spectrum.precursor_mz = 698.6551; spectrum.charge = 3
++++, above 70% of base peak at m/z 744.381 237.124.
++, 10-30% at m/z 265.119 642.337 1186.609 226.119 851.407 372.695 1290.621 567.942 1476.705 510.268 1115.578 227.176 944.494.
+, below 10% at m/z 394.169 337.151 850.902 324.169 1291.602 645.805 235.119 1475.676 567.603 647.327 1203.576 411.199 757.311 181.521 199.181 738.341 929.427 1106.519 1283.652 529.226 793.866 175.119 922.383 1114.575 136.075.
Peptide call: TYEPQGQSGSDTVPHSTFR (99%)
Mass error: -0.7 ppm
Intensity explained: 73%
Cleavages seen: 10 of 18
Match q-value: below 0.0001
From protein: Serine/threonine-protein phosphatase PGAM5, mitochondrial (TGME49_222910, S8GJQ9)
Residues: 162-180
Species: Toxoplasma gondii
Precursor neutral mass: 2092.943 Da
Residues the ladder does not order: T1-Y2, P4-Q5, G6-Q7, G9-D11, T12-V13, S16-F18
Matched peaks:
| m/z | ion |
|---|---|
| 175.119 | y1 |
| 510.268 | y4 |
| 647.327 | y5 |
| 324.169 | y5++ |
| 744.381 | y6 |
| 372.695 | y6++ |
| 944.494 | y8 |
| 1203.576 | y11 |
| 1290.621 | y12 |
| 645.805 | y12++ |
| 1475.676 | y14 |
| 738.341 | y14++ |
| 850.902 | y16++ |
| 567.603 | y16+++ |
| 265.119 | b2 |
| 394.169 | b3 |
| 793.866 | y15-NH3++ |
| 237.124 | a2 |
| 226.119 | int PQ |
| 235.119 | int PH |
| 411.199 | int PQGQ |
| 136.075 | imm(Y) |
| 567.942 | y16+++ isotope |
| 851.407 | y16++ isotope |

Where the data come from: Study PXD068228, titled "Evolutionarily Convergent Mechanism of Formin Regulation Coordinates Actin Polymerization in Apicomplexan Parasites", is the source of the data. The origin of the sample is Toxoplasma gondii ME49. Conditions of this sample: strain: ME49; extract: in-gel tryptic digest. Cleaved with trypsin. For these measurements the instrument was Orbitrap Eclipse.